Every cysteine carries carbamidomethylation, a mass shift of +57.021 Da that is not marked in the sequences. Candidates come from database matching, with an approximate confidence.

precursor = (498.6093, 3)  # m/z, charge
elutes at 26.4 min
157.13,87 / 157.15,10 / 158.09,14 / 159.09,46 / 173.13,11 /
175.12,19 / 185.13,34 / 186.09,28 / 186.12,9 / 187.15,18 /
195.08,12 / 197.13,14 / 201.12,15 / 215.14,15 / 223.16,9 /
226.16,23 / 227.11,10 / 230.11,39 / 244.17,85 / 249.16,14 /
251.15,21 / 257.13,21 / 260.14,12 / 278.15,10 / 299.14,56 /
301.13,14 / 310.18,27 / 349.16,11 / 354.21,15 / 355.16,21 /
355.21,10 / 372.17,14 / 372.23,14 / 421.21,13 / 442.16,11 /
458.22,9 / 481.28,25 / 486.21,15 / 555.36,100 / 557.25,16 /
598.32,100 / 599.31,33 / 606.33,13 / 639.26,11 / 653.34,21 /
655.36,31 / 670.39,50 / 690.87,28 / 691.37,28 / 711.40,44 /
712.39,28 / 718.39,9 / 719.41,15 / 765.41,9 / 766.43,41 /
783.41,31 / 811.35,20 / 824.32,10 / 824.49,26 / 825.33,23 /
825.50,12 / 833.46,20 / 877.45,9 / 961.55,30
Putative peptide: LANAYHLLPEQPK
Estimated probability: 99%
Modifications: none
Formula: C69H108N18O19
Calculated mass: 1492.8038 Da
Error: +1.5 ppm
Bond coverage: 8 of 12
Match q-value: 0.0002
Specificity: one end was not made by the enzyme
Fragment matches: 598.32 is y(5), 157.13 is a(2), 244.17 is y(2), 711.40 is y(6), 185.13 is b(2), 655.36 is y(11) 2+, 783.41 is b(7), 961.55 is y(8), 691.37 is y(12) 2+ iso1, 690.87 is y(12) 2+, 824.49 is y(7), 481.28 is y(8) 2+, 226.16 is y(2)-H2O, 257.13 is internal-ANA, 355.16 is internal-PEQ, 354.21 is y(3)-H2O, 486.21 is internal-NAYH, 372.23 is y(3), 372.17 is internal-AYH, 765.41 is b(7)-H2O

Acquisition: Sample details: organism: Plasmodium falciparum; strain: NF54; extract: streptavidin pull-down of biotinylated proteins; method: nanoLC-MS/MS Orbitrap Exploris 480 DDA positive mode. Peptides were generated by digestion with trypsin. Fragmentation method: HCD.